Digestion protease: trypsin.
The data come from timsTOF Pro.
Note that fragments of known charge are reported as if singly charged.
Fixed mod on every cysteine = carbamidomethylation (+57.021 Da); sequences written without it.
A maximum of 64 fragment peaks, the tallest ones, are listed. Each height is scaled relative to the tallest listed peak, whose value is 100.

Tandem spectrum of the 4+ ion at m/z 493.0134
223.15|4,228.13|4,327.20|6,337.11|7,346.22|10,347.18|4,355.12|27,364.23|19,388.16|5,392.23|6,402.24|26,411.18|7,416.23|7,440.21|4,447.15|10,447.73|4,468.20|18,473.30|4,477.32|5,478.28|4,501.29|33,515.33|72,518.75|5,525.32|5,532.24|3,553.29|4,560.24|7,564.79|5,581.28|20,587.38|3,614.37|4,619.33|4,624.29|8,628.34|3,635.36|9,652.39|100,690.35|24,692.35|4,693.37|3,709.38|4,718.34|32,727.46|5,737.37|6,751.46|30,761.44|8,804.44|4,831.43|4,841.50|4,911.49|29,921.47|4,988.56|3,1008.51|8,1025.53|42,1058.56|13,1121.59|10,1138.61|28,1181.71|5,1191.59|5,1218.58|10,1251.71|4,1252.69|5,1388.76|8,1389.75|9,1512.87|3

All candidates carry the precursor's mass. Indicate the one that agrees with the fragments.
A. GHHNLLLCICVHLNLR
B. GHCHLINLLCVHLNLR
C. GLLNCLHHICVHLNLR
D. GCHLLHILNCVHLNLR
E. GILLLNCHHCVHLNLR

GCHLLHILNCVHLNLR, labeled D. Matched b and y ions stand at 7 for A, 10 for B, 7 for C, 17 for D and 7 for E.

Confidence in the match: 99%
Matched peaks: {"228.13": "internal LN", "337.11": "b3-H2O", "355.12": "b3", "364.23": "internal HLL", "388.16": "internal LNC", "402.24": "y3", "411.18": "internal CHL", "440.21": "a4", "447.73": "y7-NH3++", "468.20": "b4", "477.32": "internal LLHI", "478.28": "internal HILN", "501.29": "y12+++", "515.33": "y4", "553.29": "a5", "581.28": "b5", "635.36": "y5-NH3", "652.39": "y5", "690.35": "a6", "718.34": "b6", "751.46": "y6", "831.43": "b7", "911.49": "y7", "1008.51": "y8-NH3", "1025.53": "y8", "1058.56": "b9", "1121.59": "y9-NH3", "1138.61": "y9", "1218.58": "b10", "1251.71": "y10", "1388.76": "y11", "1389.75": "y11 isotope"}